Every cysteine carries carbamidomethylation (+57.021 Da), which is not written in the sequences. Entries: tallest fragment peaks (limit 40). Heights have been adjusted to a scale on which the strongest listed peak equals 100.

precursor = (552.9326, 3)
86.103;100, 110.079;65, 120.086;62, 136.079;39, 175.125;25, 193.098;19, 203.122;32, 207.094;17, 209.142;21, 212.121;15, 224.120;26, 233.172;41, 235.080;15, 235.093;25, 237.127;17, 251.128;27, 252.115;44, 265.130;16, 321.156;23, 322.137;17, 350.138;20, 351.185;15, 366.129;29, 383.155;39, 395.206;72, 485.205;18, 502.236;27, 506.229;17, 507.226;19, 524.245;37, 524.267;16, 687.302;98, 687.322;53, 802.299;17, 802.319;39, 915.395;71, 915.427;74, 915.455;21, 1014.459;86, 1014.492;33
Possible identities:
#1 IFMNHVLDYEGYR: very strong
Molecular formula: C76H109N19O21S
Mass error: -0.4 ppm
Intensity explained: 37%
Backbone bonds with an ion: 8 of 12
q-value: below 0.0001
Measured neutral mass: 1655.776 Da
Residues the ladder does not order: I1-N4, G11-Y12
Peak labels: {"y5": 687.30, "y7": 915.43, "y3": 395.21, "a2": 233.17, "internal MNH": 383.16, "y6": 802.32, "y4": 524.25, "y8": 1014.49, "y1": 175.13, "y2-NH3": 321.16, "internal YEG": 350.14, "y4-NH3": 507.23, "b4": 506.23}

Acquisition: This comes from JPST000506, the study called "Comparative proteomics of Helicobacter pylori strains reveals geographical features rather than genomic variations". Sample details: organism: Helicobacter pylori. Protein digestion was performed with trypsin.